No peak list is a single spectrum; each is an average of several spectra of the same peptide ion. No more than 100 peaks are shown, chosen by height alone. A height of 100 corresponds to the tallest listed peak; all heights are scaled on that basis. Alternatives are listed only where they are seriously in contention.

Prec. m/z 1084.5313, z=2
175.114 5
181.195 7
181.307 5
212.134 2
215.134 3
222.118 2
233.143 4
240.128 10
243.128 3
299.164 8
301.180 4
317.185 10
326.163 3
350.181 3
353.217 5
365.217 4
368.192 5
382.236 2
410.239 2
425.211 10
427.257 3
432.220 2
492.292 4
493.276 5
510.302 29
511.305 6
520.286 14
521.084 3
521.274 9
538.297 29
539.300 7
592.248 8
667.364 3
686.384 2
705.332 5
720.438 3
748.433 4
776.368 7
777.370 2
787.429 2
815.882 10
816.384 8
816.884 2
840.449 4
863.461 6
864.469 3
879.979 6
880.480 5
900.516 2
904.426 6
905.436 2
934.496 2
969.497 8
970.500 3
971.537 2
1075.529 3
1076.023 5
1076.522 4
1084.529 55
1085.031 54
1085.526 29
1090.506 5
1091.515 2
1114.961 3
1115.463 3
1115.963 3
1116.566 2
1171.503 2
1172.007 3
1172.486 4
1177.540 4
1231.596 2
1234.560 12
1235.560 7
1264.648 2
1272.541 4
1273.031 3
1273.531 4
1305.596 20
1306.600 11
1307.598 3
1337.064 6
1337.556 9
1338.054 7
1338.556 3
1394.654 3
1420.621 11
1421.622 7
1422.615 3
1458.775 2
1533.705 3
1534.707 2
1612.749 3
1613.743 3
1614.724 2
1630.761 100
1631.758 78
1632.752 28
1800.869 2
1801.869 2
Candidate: Q[-17.0265]KQGIPLDAGSWQAIC[+57.0215]DAAR
Match probability: 99%
Modifications: cyclisation to pyroglutamate on Q1 and carbamidomethylation on C16
Molecular formula: C93H146N28O30S
Calculated monoisotopic mass: 2167.0480 Da
Share of listed intensity explained: 77%
Cleavages seen: 14 of 19
Order not fixed by the main ion series: Q1-Q3, D17-R20
Interpreted peaks: 432.220 is y4 | 592.248 is y5 | 705.332 is y6 | 776.368 is y7 | 904.426 is y8 | 1090.506 is y9 | 1177.540 is y10 | 1234.560 is y11 | 1305.596 is y12 | 1420.621 is y13 | 1533.705 is y14 | 1630.761 is y15 | 815.882 is y15++ | 1800.869 is y17 | 368.192 is b3 | 425.211 is b4 | 538.297 is b5 | 748.433 is b7 | 863.461 is b8 | 934.496 is b9 | 1612.749 is y15-H2O | 1613.743 is y15-NH3 | 350.181 is b3-H2O | 520.286 is b5-H2O | 521.274 is b5-NH3 | 510.302 is a5 | 720.438 is a7 | 1075.529 is precursor-H2O++ | 1084.529 is precursor++ | 511.305 is a5 13C | 539.300 is b5 13C | 777.370 is y7 13C | 816.384 is y15++ 13C | 816.884 is y15++ 13C2 | 864.469 is b8 13C | 905.436 is y8 13C | 1076.023 is precursor-H2O++ 13C | 1076.522 is precursor-H2O++ 13C2 | 1085.031 is precursor++ 13C | 1085.526 is precursor++ 13C2 | 1091.515 is y9 13C | 1235.560 is y11 13C | 1306.600 is y12 13C | 1307.598 is y12 13C2 | 1421.622 is y13 13C | 1422.615 is y13 13C2 | 1534.707 is y14 13C | 1614.724 is y15-NH3 13C | 1631.758 is y15 13C | 1632.752 is y15 13C2 | 1801.869 is y17 13C

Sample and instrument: Sampled organism(s): Escherichia coli. Fragmented by HCD.